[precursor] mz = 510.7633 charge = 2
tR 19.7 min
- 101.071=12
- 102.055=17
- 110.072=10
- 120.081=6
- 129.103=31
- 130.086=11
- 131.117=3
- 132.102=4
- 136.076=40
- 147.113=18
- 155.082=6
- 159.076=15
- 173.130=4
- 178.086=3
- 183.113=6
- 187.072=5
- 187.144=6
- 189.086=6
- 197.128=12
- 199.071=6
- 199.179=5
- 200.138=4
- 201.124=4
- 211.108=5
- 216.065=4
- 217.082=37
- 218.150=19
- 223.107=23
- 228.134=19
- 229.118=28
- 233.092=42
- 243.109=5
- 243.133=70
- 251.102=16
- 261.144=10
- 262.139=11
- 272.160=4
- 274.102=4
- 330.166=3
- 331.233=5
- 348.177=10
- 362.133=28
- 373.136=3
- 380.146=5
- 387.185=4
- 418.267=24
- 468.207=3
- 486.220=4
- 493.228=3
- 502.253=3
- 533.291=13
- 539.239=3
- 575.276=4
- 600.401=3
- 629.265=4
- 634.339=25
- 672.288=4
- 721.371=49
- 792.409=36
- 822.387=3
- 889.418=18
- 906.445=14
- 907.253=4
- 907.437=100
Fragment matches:
147.113 y1 +K
218.150 y2 +A
331.233 y3 +L
418.267 y4 +S
533.291 y5 +D
634.339 y6 +T
721.371 y7 +S
792.409 y8 +A
907.437 y9 +N[+0.9840]
229.118 b2 +IN[+0.9840]
387.185 b4 +AS
129.103 y1-H2O
130.086 y1-NH3
200.138 y2-H2O
889.418 y9-H2O
211.108 b2-H2O
672.288 b7-H2O
201.124 a2
272.160 a3
502.253 precursor-NH3²⁺
159.076 int AS
187.072 int N[+0.9840]A
189.086 int ST
199.071 int TD-H2O
217.082 int TD
274.102 int N[+0.9840]AS
Candidate: IN[+0.9840]ASTDSLAK (confident, 99%)
Modified residues: deamidation on N2
Chemical formula: C42H73N11O18
Neutral mass: 1019.512 Da

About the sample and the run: Taxonomy: Homo sapiens. Experimental condition: material: ejaculated spermatozoa. The proteins were cleaved with trypsin. Fragmentation used: HCD.